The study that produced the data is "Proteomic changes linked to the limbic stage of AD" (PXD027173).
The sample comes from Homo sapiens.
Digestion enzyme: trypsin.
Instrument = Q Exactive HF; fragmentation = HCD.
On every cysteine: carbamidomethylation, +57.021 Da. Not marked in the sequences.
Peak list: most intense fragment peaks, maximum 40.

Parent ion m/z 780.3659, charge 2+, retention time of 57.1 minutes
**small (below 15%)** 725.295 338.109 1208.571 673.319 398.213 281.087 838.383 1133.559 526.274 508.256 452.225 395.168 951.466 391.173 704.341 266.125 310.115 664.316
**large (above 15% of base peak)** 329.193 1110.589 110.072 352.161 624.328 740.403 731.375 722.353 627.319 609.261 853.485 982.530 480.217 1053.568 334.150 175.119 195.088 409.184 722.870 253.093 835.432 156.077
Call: VDHGAEIITQS(ph)PGR, 0.99
Formula: C62H103N20O25P | Theoretical neutral mass: 1558.7141 Da | Error: +2.0 ppm | Cleavages seen: 9 of 13 | Taxon: Homo sapiens | Precursor neutral mass: 1558.717 Da
Fragment annotation: y3 = 329.193 | y11-H3PO4 = 1110.589 | imm(H) = 110.072 | b3 = 352.161 | y12-H3PO4 2+ = 624.328 | y7-H3PO4 = 740.403 | precursor-H3PO4 2+ = 731.375 | b7 = 722.353 | y6-H3PO4 = 627.319 | b6 = 609.261 | y8-H3PO4 = 853.485 | y9-H3PO4 = 982.530 | b5 = 480.217 | y10-H3PO4 = 1053.568 | b3-H2O = 334.150 | y1 = 175.119 | internal-HG = 195.088 | b4 = 409.184 | internal-DH = 253.093 | b8 = 835.432 | y6 = 725.295 | y11 = 1208.571 | y12 2+ = 673.319 | y4-H3PO4 = 398.213 | y7 = 838.383 | b11-H3PO4 = 1133.559 | y5-H3PO4 = 526.274 | a5 = 452.225 | internal-HGAE = 395.168 | y8 = 951.466 | b4-H2O = 391.173 | b7-H2O = 704.341 | internal-HGA = 266.125 | internal-DHG = 310.115 | y12-H2O 2+ = 664.316